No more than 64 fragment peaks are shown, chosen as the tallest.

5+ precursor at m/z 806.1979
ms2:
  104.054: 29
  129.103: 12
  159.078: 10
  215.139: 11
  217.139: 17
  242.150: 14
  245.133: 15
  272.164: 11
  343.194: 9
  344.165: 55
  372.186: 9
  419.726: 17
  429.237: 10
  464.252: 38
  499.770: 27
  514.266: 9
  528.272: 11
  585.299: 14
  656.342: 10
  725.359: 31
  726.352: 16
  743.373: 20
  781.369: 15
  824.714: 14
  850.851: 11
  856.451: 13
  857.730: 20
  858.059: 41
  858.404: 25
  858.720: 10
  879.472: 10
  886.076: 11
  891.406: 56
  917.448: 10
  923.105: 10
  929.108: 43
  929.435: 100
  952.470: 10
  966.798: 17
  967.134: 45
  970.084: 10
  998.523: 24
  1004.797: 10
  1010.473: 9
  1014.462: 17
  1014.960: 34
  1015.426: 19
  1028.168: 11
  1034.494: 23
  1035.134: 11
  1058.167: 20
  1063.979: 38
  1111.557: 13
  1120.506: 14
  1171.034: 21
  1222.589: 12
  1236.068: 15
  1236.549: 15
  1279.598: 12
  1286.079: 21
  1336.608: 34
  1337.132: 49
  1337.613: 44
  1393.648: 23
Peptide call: SALQNAASIAAMILTTETLVAEKPEKEKDTGMGGGM(+15.99)PPM plus a sodium ion in place of a proton (+21.982 Da), site not determined (20%); alternatively SALQNAASIAAMILTTETLVAEKPEKEKDTGM(+15.99)GGGMPPM and a sodium ion in place of a proton (+21.982 Da), position not fixed by the fragments (15%)
Too few site-determining ions to place the modification firmly.
Neutral mass: 4025.953 Da
Labelled peaks (best match): 929.435 (y26+++ 13C) | 891.406 (y25+++) | 344.165 (y3) | 967.134 (y27+++ 13C) | 929.108 (y26+++) | 858.059 (y24+++ 13C) | 1063.979 (y20++) | 1014.960 (y19++ 13C) | 1336.608 (y25++) | 725.359 (b8-H2O) | 104.054 (immonium M) | 998.523 (b11) | 1171.034 (y22++) | 1286.079 (y24++) | 857.730 (y24+++) | 743.373 (b8) | 1014.462 (y19++) | 217.139 (int(MI-CO)) | 966.798 (y27+++) | 726.352 (b8-NH3) | 245.133 (int(MI)) | 585.299 (b6) | 242.150 (int(LQ)) | 1120.506 (y21++) | 1111.557 (b12-H2O) | 856.451 (b9) | 272.164 (b3) | 215.139 (int(LT)) | 159.078 (b2) | 656.342 (b7) | 1010.473 (y28+++) | 514.266 (b5) | 343.194 (int(AASI))

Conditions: Sample organism: Desulfofundulus sp. TPOSR. The sample: strain: TPOSR (DSM 110707); genome: GCF_011393055.1; material: cells; treatment: lactate (20 mM) as electron donor; time: mid-exponential phase. Protease: trypsin. Instrument: Orbitrap Exploris 480; fragmentation: HCD.